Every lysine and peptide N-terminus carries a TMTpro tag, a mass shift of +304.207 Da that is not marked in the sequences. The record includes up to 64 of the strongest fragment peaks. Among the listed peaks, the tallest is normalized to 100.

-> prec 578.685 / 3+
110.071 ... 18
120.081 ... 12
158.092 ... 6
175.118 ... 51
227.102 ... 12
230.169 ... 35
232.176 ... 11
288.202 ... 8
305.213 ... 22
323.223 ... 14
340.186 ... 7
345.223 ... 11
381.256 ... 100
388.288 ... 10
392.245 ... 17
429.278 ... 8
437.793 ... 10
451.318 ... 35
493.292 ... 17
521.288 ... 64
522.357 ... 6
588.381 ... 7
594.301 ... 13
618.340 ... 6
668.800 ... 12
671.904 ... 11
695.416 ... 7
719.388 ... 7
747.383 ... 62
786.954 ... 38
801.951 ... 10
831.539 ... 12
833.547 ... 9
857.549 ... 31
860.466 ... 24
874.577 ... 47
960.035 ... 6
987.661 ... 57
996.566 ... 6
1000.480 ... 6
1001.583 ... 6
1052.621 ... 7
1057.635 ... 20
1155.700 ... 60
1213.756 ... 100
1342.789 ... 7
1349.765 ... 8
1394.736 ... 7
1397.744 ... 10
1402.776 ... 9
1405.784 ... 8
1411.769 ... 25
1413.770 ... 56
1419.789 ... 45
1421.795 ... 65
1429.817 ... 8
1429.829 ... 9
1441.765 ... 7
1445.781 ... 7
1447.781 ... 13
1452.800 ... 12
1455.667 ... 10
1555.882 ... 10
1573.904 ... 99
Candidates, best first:
1) SEPEIPKGIR [almost certain]
Molecular formula: C65[13C]14H134N16[15N]4O22
Backbone bonds with an ion: 8 of 9
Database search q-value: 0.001
Protein match: Adenylate kinase 2, mitochondrial (Ak2, Q9WTP6)
Protein's organism: Mus musculus
Observed mass: 1733.033 Da
Termini: one end was not made by the enzyme
Residues the ladder does not order: P6-K7
Labelled peaks: {"158.09": "y1-NH3", "175.12": "y1", "288.20": "y2", "305.21": "cleaved tag", "340.19": "PEI internal", "345.22": "y3", "392.25": "b1", "429.28": "y5-NH3++", "437.79": "y5++", "493.29": "a2", "521.29": "b2", "618.34": "b3", "671.90": "y9++", "695.42": "b7++", "719.39": "a4", "747.38": "b4", "857.55": "y5-NH3", "860.47": "b5", "874.58": "y5", "987.66": "y6", "1213.76": "y8", "1342.79": "y9", "1429.82": "b8-NH3"}

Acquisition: This sample is of Mus musculus origin. The enzyme used for digestion was trypsin. Data were collected on Orbitrap Fusion Lumos.